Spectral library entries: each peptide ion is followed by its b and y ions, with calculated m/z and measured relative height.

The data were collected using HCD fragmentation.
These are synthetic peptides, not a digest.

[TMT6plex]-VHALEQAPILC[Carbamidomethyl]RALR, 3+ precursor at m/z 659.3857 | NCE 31
- 175.119[100%] "y1"
- 233.652[28%] "b2(2+)"
- 258.174[4%] "y4(2+)"
- 269.171[40%] "b3(2+)"
- 288.203[6%] "y2"
- 325.713[29%] "b4(2+)"
- 329.239[61%] "b1"
- 359.240[12%] "y3"
- 390.234[54%] "b5(2+)"
- 394.732[5%] "y6(2+)"
- 454.264[63%] "b6(2+)"
- 466.298[52%] "b2"
- 489.782[25%] "b7(2+)"
- 499.800[36%] "y8(2+)"
- 515.341[9%] "y4"
- 535.319[14%] "y9(2+)"
- 537.335[65%] "b3"
- 594.851[3%] "b9(2+)"
- 599.348[30%] "y10(2+)"
- 650.419[30%] "b4"
- 663.869[12%] "y11(2+)"

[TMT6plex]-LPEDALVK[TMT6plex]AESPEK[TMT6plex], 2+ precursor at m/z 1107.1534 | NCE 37
- 343.254[100%] "b1"
- 376.276[73%] "y1"
- 569.350[6%] "b3"
- 602.371[45%] "y3"
- 623.874[5%] "y7(2+)"
- 662.916[6%] "b8(2+)"
- 673.408[6%] "y8(2+)"
- 684.377[62%] "b4"
- 689.403[44%] "y4"
- 729.950[7%] "y9(2+)"
- 755.414[18%] "b5"
- 762.956[7%] "b10(2+)"
- 765.469[37%] "y10(2+)"
- 818.446[15%] "y5"
- 822.982[8%] "y11(2+)"
- 868.498[23%] "b6"
- 889.483[33%] "y6"
- 919.519[8%] "b13(2+)"
- 936.030[84%] "y13(2+)"
- 967.566[21%] "b7"
- 1246.741[35%] "y7"
- 1324.824[16%] "b8"
- 1345.809[13%] "y8"
- 1395.861[8%] "b9"
- 1524.904[9%] "b10"
- 1529.930[29%] "y10"
- 1611.936[11%] "b11"
- 1871.053[21%] "y13"

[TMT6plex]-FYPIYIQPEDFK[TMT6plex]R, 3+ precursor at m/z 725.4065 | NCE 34
- 175.119[23%] "y1"
- 266.692[3%] "y2(2+)"
- 340.226[100%] "y3(2+)"
- 377.239[71%] "b1"
- 397.740[27%] "y4(2+)"
- 510.787[46%] "y6(2+)"
- 532.377[1%] "y2"
- 540.302[80%] "b2"
- 574.817[12%] "y7(2+)"
- 631.359[11%] "y8(2+)"
- 637.355[6%] "b3"
- 679.445[15%] "y3"
- 712.890[22%] "y9(2+)"
- 750.439[66%] "b4"
- 769.432[7%] "y10(2+)"
- 794.472[4%] "y4"
- 817.959[79%] "y11(2+)"
- 899.490[28%] "y12(2+)"
- 913.502[46%] "b5"
- 923.515[2%] "y5"
- 1000.550[8%] "b12(2+)"
- 1020.568[46%] "y6"
- 1026.586[15%] "b6"
- 1148.626[8%] "y7"
- 1154.645[8%] "b7"
- 1261.710[6%] "y8"
- 1424.774[3%] "y9"
- 1495.767[3%] "b10"

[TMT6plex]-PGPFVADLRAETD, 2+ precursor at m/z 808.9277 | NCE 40
- 134.045[5%] "y1"
- 235.092[9%] "y2"
- 327.223[2%] "b1"
- 384.244[18%] "b2"
- 591.273[5%] "y5"
- 591.845[4%] "b9(2+)"
- 627.364[2%] "b10(2+)"
- 628.366[22%] "b4"
- 691.885[4%] "b11(2+)"
- 704.357[100%] "y6"
- 727.434[17%] "b5"
- 798.471[8%] "b6"
- 819.384[3%] "y7"
- 890.421[4%] "y8"
- 913.498[47%] "b7"
- 989.490[3%] "y9"
- 1026.582[3%] "b8"
- 1136.558[2%] "y10"
- 1233.611[6%] "y11"
- 1290.632[5%] "y12"

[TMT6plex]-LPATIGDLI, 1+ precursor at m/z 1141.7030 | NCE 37
- 245.186[2%] "y2"
- 343.254[100%] "b1"
- 440.307[11%] "b2"
- 511.344[23%] "b3"
- 530.318[1%] "y5"
- 612.392[35%] "b4"
- 725.476[8%] "b5"
- 782.497[3%] "b6"
- 799.456[3%] "y8"
- 897.524[22%] "b7"
- 1010.608[2%] "b8"

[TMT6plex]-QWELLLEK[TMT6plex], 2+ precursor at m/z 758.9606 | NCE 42
- 358.229[100%] "b1"
- 376.276[57%] "y1"
- 487.310[5%] "y6(2+)"
- 505.318[34%] "y2"
- 544.308[26%] "b2"
- 618.402[33%] "y3"
- 673.351[73%] "b3"
- 731.486[21%] "y4"
- 786.435[46%] "b4"
- 844.570[13%] "y5"
- 899.519[25%] "b5"
- 973.613[7%] "y6"
- 1012.603[8%] "b6"
- 1141.646[5%] "b7"
- 1159.692[8%] "y7"

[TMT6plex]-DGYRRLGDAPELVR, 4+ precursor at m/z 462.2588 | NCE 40
- 175.119[50%] "y1"
- 274.187[12%] "y2"
- 293.166[5%] "b5(3+)"
- 307.187[12%] "y5(2+)"
- 345.197[31%] "b1"
- 349.868[3%] "b7(3+)"
- 387.271[34%] "y3"
- 388.210[100%] "b8(3+)"
- 402.219[7%] "b2"
- 411.889[5%] "b9(3+)"
- 439.246[4%] "b5(2+)"
- 444.240[7%] "b10(3+)"
- 487.255[19%] "b11(3+)"
- 501.279[11%] "y13(3+)"
- 516.314[38%] "y4"
- 524.298[6%] "b7(2+)"
- 524.949[2%] "b12(3+)"
- 565.282[4%] "b3"
- 581.812[16%] "b8(2+)"
- 613.367[33%] "y5"
- 665.857[2%] "b10(2+)"
- 684.404[25%] "y6"
- 721.383[4%] "b4"
- 730.378[10%] "b11(2+)"

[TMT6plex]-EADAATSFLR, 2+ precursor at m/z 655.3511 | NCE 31
- 175.119[50%] "y1"
- 288.203[4%] "y2"
- 359.213[32%] "b1"
- 430.250[10%] "b2"
- 435.271[2%] "y3"
- 522.303[5%] "y4"
- 545.277[100%] "b3"
- 616.314[15%] "b4"
- 623.351[5%] "y5"
- 687.351[23%] "b5"
- 694.388[8%] "y6"
- 765.425[95%] "y7"
- 788.399[14%] "b6"
- 875.431[26%] "b7"
- 880.452[12%] "y8"
- 951.489[33%] "y9"
- 1022.499[28%] "b8"
- 1135.583[23%] "b9"

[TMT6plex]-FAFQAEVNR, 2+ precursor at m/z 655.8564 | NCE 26
- 175.119[100%] "y1"
- 377.239[50%] "b1"
- 388.230[100%] "y3"
- 448.276[50%] "b2"
- 923.482[100%] "b6"
- 934.474[100%] "y8"